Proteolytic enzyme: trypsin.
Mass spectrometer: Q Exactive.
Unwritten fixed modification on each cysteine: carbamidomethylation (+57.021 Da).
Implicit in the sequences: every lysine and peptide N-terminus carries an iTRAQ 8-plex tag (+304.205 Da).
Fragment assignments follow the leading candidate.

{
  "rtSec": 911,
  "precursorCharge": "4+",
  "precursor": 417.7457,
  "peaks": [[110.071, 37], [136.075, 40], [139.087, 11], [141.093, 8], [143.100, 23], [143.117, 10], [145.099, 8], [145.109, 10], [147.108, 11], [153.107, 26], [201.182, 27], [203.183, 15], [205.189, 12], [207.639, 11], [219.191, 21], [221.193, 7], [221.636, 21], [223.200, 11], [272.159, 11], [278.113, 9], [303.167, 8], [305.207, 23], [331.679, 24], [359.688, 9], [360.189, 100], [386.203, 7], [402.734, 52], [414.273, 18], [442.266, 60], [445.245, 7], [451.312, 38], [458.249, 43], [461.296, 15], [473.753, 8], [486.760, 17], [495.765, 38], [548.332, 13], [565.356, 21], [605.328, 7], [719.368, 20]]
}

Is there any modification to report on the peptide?
None to report.

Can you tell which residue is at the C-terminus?
Residue: lysine (K).

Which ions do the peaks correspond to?
y1 451.31 | y2 565.36 | b1 442.27 | b1²⁺ 221.64 | b2 605.33 | b2²⁺ 303.17 | b3²⁺ 331.68 | b4 719.37 | b4²⁺ 360.19 | b7²⁺ 495.77 | y2-NH3 548.33 | b6-H2O²⁺ 458.25 | b7-H2O²⁺ 486.76 | a1 414.27 | int. GLT 272.16 | int. YGG 278.11 | immonium H 110.07 | immonium Y 136.08 | cleaved tag 305.21

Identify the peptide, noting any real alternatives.
#1 HYGGLTGLNK (0.99)

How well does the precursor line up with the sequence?
The error is -4.7 ppm relative to the theoretical m/z of 417.7477.

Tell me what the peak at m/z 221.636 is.
That peak, m/z 221.636, is b1²⁺: the first residue (H), charge 2+.